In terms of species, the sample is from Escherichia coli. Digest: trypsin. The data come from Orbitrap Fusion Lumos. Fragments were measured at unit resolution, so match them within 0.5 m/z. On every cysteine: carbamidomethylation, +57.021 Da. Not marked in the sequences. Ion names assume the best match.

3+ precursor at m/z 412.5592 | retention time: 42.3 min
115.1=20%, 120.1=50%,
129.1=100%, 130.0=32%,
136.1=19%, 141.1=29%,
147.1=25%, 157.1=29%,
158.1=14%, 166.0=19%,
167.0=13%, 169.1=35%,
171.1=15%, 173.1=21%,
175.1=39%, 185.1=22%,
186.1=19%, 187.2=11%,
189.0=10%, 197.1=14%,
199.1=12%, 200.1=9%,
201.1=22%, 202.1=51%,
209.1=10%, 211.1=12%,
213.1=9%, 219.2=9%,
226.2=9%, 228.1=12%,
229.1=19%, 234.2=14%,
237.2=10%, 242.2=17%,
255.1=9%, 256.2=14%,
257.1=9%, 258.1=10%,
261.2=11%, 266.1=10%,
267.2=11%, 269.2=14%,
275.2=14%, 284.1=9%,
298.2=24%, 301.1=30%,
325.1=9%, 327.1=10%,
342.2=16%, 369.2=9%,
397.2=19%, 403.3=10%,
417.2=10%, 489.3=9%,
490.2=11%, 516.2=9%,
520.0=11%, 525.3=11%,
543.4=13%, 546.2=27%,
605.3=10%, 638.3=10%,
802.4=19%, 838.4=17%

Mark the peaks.
m/z 129.1: y(1)-H2O
m/z 202.1: b(2)
m/z 301.1: b(3)
m/z 147.1: y(1)
m/z 397.2: y(3)
m/z 136.1: Imm-Y
m/z 838.4: y(7)
m/z 234.2: y(2)
m/z 525.3: y(4)
m/z 638.3: y(5)
m/z 284.1: b(3)-NH3

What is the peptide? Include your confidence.
1. SNVPAELKYSK | 0.99

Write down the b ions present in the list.
b2 and b3.

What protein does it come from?
Glycine cleavage system H protein (gcvH, P0A6U0), residues 2 to 12.

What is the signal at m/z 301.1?
The peak at m/z 301.1 comes from b(3), that is, the first 3 residues (SNV), charge 1+.

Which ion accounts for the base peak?
m/z 129.1 is due to y(1)-H2O, that is, the last residue (K), charge 1+ after loss of water.